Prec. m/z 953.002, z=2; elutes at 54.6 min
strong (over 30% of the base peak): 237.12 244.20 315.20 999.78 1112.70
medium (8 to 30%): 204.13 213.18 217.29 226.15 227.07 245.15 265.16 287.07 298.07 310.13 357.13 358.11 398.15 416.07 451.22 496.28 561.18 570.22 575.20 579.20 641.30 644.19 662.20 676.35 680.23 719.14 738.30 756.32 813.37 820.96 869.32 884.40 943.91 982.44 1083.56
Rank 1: TYWQTILDAHTAFLPK, 99%
Chemical formula: C91H133N21O24
Calculated mass: 1903.9832 Da
Share of listed intensity explained: 57%
Backbone bonds with an ion: 12 of 15
Order not shown by the fragments: T1-Y2, A12-F13, P15-K16
What each peak is: 226.15 (y2-H2O); 237.12 (a2); 244.20 (y2); 265.16 (b2); 357.13 (y3); 451.22 (b3); 561.18 (b4-H2O); 575.20 (y5); 579.20 (b4); 662.20 (b5-H2O); 676.35 (y6); 680.23 (b5); 813.37 (y7); 820.96 (y14^2); 884.40 (y8); 943.91 (precursor-H2O^2); 982.44 (y9-NH3); 999.78 (y9); 1112.70 (y10)

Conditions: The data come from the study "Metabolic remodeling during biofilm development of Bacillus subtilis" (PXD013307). Organism: Bacillus subtilis subsp. subtilis NCIB 3610 = ATCC 6051 = DSM 10. The digestion used trypsin. Fragmentation technique: HCD. Fragment masses are of low resolution, good to about 0.5 m/z.